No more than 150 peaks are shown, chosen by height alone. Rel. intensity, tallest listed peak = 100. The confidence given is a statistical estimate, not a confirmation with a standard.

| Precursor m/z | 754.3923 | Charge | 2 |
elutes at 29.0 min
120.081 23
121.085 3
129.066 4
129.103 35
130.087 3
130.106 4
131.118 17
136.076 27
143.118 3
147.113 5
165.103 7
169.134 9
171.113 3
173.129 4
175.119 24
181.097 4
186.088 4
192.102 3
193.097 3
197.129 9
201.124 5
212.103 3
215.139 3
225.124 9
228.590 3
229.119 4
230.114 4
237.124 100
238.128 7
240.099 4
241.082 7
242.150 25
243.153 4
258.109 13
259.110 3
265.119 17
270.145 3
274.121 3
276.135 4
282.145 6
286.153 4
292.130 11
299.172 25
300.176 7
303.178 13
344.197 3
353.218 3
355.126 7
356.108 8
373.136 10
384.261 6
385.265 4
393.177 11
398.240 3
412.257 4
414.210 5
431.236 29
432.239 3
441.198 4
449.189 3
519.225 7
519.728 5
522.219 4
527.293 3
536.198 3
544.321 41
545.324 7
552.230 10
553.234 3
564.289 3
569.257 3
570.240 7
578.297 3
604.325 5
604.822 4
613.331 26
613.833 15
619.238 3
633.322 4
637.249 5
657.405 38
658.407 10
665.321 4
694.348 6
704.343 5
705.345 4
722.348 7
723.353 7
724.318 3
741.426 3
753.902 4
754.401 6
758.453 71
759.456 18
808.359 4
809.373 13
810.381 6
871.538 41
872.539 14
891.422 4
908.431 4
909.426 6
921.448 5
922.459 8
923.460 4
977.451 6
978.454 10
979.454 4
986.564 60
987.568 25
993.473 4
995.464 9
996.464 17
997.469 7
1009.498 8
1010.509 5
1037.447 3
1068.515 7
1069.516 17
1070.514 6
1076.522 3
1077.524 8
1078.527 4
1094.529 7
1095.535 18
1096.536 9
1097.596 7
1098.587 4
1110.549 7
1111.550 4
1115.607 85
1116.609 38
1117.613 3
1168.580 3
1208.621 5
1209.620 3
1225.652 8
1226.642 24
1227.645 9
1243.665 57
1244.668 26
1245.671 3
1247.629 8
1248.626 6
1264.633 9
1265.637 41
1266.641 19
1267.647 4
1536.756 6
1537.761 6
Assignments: [(175.119, "y1+ +R"), (303.178, "y2+ +Q"), (431.236, "y3+ +Q"), (544.321, "y4+ +L"), (657.405, "y5+ +L"), (758.453, "y6+ +T"), (871.538, "y7+ +L"), (986.564, "y8+ +D"), (1115.607, "y9+ +E"), (1243.665, "y10+ +Q"), (265.119, "b2+ +TY"), (393.177, "b3+ +Q"), (522.219, "b4+ +E"), (637.249, "b5+ +D"), (286.153, "y2-NH3+"), (414.210, "y3-NH3+"), (527.293, "y4-NH3+"), (741.426, "y6-NH3+"), (1097.596, "y9-H2O+"), (1225.652, "y10-H2O+"), (1226.642, "y10-NH3+"), (613.331, "y10-H2O++"), (619.238, "b5-H2O+"), (237.124, "a2+"), (197.129, "int(LT-H2O)"), (201.124, "int(DL-CO)"), (215.139, "int(LT)"), (229.119, "int(DL)"), (230.114, "int(QE-CO)"), (240.099, "int(QE-H2O)"), (242.150, "int(LQ)"), (258.109, "int(QE)"), (292.130, "int(YQ)"), (355.126, "int(QED-H2O)"), (373.136, "int(QED)"), (536.198, "int(YQED)"), (136.076, "imm. Y"), (238.128, "a2+ iso1"), (243.153, "int(LQ) iso1"), (259.110, "int(QE) iso1"), (432.239, "y3+ iso1"), (545.324, "y4+ iso1"), (613.833, "y10-H2O++ iso1"), (658.407, "y5+ iso1"), (759.456, "y6+ iso1"), (872.539, "y7+ iso1"), (987.568, "y8+ iso1"), (1116.609, "y9+ iso1"), (1117.613, "y9+ iso2"), (1227.645, "y10-NH3+ iso1"), (1244.668, "y10+ iso1"), (1245.671, "y10+ iso2")]
Best candidate: TYQEDLTLLQQR (99%)
Monoisotopic mass: 1506.7678 Da
Precursor error: +1.5 ppm
Matched intensity: 60%
Neutral mass: 1506.770 Da

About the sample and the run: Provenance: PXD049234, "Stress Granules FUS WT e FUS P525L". Sample: Homo sapiens. The enzyme used for digestion was trypsin. Peptides were fragmented with HCD and the spectra were recorded on Orbitrap Exploris 480.